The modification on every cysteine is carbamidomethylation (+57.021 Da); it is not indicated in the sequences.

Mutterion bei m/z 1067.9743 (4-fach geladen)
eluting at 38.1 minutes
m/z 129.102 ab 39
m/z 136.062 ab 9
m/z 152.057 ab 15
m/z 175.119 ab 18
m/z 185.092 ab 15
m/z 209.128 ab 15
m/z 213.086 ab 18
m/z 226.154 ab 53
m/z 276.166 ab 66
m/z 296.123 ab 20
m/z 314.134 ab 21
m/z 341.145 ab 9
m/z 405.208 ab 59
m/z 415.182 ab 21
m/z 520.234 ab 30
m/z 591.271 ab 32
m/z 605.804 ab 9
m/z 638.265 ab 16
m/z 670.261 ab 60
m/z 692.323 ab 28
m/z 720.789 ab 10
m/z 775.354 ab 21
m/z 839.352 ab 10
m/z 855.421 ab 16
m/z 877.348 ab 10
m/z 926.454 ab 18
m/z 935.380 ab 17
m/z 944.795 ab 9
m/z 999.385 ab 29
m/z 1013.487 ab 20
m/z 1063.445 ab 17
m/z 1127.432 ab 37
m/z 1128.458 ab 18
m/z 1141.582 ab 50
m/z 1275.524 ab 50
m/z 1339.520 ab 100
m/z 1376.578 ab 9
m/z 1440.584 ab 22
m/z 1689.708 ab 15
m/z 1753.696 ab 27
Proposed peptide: KPSELNGEASKS[Phospho]QEMVHLVNKEPSETPDQCM[Oxidation]TADETR
Estimated probability: 95%
PTMs: phosphorylation on S12 and oxidation on M31
Cleavages seen: 17 of 36
Order not fixed by the main ion series: K1-P2, S3-E8, S12-E22, P23-E25, P27-D28
Peak annotations:
- y1, 175.119
- int PS, 185.092
- b2-NH3, 209.128
- int PD, 213.086
- b2, 226.154
- y2, 276.166
- int PSE-H2O, 296.123
- int PSE, 314.134
- int PDQ, 341.145
- y3, 405.208
- int PSET, 415.182
- y4, 520.234
- y5, 591.271
- b12-H3PO4++, 605.804
- y11-CH4SO++, 638.265
- y11++, 670.261
- y6, 692.323
- y12++, 720.789
- y7-CH4SO, 775.354
- y7, 839.352
- b8, 855.421
- y15++, 877.348
- b9, 926.454
- y8-CH4SO, 935.380
- y8, 999.385
- b10, 1013.487
- y9-CH4SO, 1063.445
- y9, 1127.432
- b11, 1141.582
- y11-CH4SO, 1275.524
- y11, 1339.520
- y12-CH4SO, 1376.578
- y15, 1753.696

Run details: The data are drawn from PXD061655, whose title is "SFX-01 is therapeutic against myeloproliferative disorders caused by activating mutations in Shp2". Material from Mus musculus was analysed. Experimental condition: material: CD11b+ myeloid bone marrow cells; genotype: Ptpn11 D61G heterozygous; time: 2 h; medium: serum-free medium; extract: TiO2-enriched phosphopeptides. The sample was digested using trypsin. The spectra were recorded on Q Exactive.